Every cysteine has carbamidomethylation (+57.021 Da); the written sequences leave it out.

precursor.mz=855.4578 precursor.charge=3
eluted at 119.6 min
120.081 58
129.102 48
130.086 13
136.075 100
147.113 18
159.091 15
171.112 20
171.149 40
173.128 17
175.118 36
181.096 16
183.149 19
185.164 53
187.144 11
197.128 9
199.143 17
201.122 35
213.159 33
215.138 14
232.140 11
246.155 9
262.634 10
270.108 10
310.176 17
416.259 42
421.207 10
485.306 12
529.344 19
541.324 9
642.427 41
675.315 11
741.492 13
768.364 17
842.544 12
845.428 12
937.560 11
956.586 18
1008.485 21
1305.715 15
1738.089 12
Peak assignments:
y1	175.118
y2	232.140
y4	416.259
y5	529.344
y6	642.427
y7	741.492
y8	842.544
y9	956.586
y12	1305.715
b2	199.143
a2	171.149
internal-VA	171.112
internal-TV-28	173.128
internal-VL-28	185.164
internal-TI-28	187.144
internal-TI-18	197.128
internal-TV	201.122
internal-VL	213.159
internal-TI	215.138
immonium Y	136.075
Leading candidate: VVAQSTSGGETIEGEYNTVLLAIGR
ID confidence: 0.90
Alternatives: none
PTMs: none; Explained intensity: 61%; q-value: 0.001; Taxon: Felis catus; Observed mass: 2563.352 Da; Order not shown by the fragments: A3-E13, G14-Y16, A22-I23

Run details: Source organism: Felis catus. The proteins were cleaved with trypsin. Spectra were recorded on Q Exactive HF using HCD fragmentation.